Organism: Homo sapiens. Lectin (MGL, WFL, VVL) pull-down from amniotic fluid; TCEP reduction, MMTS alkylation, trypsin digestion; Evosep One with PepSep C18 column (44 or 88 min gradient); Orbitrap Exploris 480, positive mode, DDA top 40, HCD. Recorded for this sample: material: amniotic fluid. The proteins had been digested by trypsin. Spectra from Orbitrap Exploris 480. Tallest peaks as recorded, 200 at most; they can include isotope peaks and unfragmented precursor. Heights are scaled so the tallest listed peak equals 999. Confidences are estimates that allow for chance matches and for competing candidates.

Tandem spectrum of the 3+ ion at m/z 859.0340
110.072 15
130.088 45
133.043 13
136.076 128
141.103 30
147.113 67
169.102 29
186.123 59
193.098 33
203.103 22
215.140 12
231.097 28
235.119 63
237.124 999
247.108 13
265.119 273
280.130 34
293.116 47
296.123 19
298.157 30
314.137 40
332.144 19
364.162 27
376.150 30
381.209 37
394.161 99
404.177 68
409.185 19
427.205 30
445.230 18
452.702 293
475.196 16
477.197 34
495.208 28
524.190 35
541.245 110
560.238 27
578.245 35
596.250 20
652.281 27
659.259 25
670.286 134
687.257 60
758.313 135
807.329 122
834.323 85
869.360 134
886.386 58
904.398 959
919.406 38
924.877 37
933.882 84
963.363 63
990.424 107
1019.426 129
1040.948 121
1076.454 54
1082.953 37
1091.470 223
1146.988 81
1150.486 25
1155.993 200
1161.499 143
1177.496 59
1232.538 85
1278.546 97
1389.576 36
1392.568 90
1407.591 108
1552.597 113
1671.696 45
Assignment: TYETTLEK(cam)C(cam)C(cam)AAADPHEC(cam)YAK (probable)
PTMs: carbamidomethylation on K8, carbamidomethylation on C9, carbamidomethylation on C10 and carbamidomethylation on C18
Theoretical neutral mass: 2574.0825 Da
Mass error: -0.9 ppm
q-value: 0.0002
From protein: Albumin (ALB, P02768)
Taxon: Homo sapiens
Neutral mass: 2574.080 Da
Order not fixed by the main ion series: T1-Y2, Y19-A20
Peak identities:
mz,ion
147.113,y1
381.209,y3
541.245,y4
670.286,y5
404.177,y6++
904.398,y7
452.702,y7++
1019.426,y8
1161.499,y10
1232.538,y11
1392.568,y12
1552.597,y13
869.360,y14++
933.882,y15++
990.424,y16++
1040.948,y17++
1091.470,y18++
1155.993,y19++
265.119,b2
394.161,b3
495.208,b4
596.250,b5
1671.696,b14
130.088,y1-NH3
652.281,y5-H2O
886.386,y7-H2O
924.877,y15-H2O++
1082.953,y18-NH3++
1146.988,y19-H2O++
247.108,b2-H2O
376.150,b3-H2O
477.197,b4-H2O
578.245,b5-H2O
237.124,a2
203.103,int(TT)
215.140,int(TL)
231.097,int(ET)
235.119,int(PH)
314.137,int(ETT-H2O)
332.144,int(ETT)
364.162,int(PHE)
445.230,int(ETTL)
475.196,int(EK(cam)C(cam))
524.190,int(PHEC(cam))
687.257,int(PHEC(cam)Y)
110.072,imm. H
133.043,imm. C(cam)
136.076,imm. Y